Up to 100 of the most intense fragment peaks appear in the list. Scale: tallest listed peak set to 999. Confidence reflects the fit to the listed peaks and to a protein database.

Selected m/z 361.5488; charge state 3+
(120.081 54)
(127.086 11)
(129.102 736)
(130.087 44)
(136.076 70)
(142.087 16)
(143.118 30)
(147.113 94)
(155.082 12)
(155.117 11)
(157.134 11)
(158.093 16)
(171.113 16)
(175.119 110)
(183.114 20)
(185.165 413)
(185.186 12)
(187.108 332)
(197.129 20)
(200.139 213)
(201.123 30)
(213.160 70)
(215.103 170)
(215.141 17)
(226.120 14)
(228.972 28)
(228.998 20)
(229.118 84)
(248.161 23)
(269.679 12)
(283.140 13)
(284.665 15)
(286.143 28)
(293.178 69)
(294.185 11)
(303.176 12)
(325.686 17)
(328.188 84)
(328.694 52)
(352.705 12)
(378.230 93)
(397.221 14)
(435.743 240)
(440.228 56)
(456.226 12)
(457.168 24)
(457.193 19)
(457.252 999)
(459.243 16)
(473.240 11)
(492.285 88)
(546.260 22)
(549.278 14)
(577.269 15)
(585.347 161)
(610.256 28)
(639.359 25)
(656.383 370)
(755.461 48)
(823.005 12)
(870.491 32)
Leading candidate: VLDVAKPGQR (prob. 99%)
Modified residues: none; Cleavages seen: 8 of 9; Measured neutral mass: 1081.625 Da; Residues whose order the peaks leave open: P7-G8
Ion assignments: PG-CO internal 127.086, VA-CO internal 143.118, PG internal 155.082, y1-NH3 158.093, VA internal 171.113, y1 175.119, a2 185.165, DV-CO internal 187.108, AK internal 200.139, LD-CO internal 201.123, b2 213.160, DV internal 215.103, LD internal 229.118, PGQ internal 283.140, y5-NH3++ 284.665, y5++ 293.178, y2 303.176, b3 328.188, y6++ 328.694, y7++ 378.230, y8++ 435.743, y4-NH3 440.228, y4 457.252, y9++ 492.285, y5 585.347, y6-NH3 639.359, y6 656.383

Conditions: Digestion enzyme: trypsin. Measured on Orbitrap Exploris 480 (HCD).